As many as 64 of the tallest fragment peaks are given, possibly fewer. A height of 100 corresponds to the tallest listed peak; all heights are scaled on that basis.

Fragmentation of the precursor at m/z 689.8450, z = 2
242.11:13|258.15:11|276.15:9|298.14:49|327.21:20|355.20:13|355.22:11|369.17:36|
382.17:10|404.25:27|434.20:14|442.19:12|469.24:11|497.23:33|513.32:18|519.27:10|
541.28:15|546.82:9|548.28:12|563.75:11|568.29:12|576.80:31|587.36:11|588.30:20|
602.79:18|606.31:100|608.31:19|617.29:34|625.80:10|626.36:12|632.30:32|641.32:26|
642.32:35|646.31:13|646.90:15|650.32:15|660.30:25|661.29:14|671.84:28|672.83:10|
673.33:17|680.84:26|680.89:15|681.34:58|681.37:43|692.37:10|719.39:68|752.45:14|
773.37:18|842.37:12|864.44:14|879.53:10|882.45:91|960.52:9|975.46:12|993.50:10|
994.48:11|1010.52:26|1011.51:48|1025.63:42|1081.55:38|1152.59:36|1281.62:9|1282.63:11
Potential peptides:
- PEAAQYISDKEK (confidence 99%)
Modifications: none | Intensity explained: 56% | Bonds covered: 9 of 11 | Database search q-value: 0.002 | Termini: one end was not made by the enzyme | Residues whose order the peaks leave open: S8-D9, E11-K12
Fragment assignments:
y(2): 276.15
y(3): 404.25
y(5): 606.31
y(6): 719.39
y(7): 882.45
y(8): 1010.52
y(9): 1081.55
y(9)++: 541.28
y(10): 1152.59
y(10)++: 576.80
y(11): 1281.62
y(11)++: 641.32
b(3): 298.14
b(4): 369.17
b(5): 497.23
b(6): 660.30
b(7): 773.37
y(5)-H2O: 588.30
y(7)-H2O: 864.44
y(8)-NH3: 993.50
y(10)-NH3++: 568.29
a(6): 632.30
prec-H2O++: 680.84
prec-NH3++: 681.34
int AAQY: 434.20

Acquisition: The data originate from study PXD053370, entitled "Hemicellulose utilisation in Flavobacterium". This sample is of Flavobacterium sp. F52 origin. Conditions of this sample: strain: DSM2064 (UW101); material: whole cells; medium: minimal A medium with xyloglucan. The proteins had been digested by trypsin. What were the spectra measured on? Orbitrap Fusion.